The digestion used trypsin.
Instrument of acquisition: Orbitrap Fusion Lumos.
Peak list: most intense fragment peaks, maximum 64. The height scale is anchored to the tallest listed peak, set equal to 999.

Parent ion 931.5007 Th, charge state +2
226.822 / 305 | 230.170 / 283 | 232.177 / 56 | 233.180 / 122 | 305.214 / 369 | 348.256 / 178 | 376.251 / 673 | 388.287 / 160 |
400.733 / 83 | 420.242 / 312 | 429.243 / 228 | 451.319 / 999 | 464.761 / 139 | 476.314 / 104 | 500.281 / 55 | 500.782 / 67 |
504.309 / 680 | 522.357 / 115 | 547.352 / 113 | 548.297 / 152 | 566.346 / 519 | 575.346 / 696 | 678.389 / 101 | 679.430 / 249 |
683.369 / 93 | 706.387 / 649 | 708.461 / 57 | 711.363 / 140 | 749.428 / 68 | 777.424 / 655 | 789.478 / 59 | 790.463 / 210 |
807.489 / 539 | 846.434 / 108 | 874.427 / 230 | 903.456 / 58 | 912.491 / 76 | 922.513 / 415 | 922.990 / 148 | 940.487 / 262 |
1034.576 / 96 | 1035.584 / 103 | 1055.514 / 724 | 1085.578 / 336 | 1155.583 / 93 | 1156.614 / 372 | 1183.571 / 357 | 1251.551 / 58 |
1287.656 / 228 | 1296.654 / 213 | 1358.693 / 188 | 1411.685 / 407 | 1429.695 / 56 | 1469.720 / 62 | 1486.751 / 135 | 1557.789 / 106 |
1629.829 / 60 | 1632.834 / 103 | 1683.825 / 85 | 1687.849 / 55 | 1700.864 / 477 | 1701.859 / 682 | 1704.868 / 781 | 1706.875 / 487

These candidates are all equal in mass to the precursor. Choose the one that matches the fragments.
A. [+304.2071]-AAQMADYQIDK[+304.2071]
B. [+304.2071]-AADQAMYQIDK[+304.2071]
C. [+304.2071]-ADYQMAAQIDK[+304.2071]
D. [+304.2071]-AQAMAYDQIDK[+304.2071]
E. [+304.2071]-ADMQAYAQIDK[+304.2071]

D fits best. Matched b and y ions by option: 16 for A, 10 for B, 10 for C, 20 for D and 10 for E.

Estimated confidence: 0.99
Assignments:
- whole tag, 305.214
- a1, 348.256
- b1, 376.251
- y1, 451.319
- a2, 476.314
- b2, 504.309
- a3, 547.352
- y2, 566.346
- b3, 575.346
- a4, 678.389
- y3, 679.430
- b4, 706.387
- a5, 749.428
- b5, 777.424
- y4-18, 789.478
- y4-17, 790.463
- y4, 807.489
- a6, 912.491
- y5, 922.513
- p-17^2, 922.990
- b6, 940.487
- b7, 1055.514
- y6, 1085.578
- a8, 1155.583
- y7, 1156.614
- b8, 1183.571
- y8, 1287.656
- b9, 1296.654
- y9, 1358.693
- b10, 1411.685
- y10-17, 1469.720
- y10, 1486.751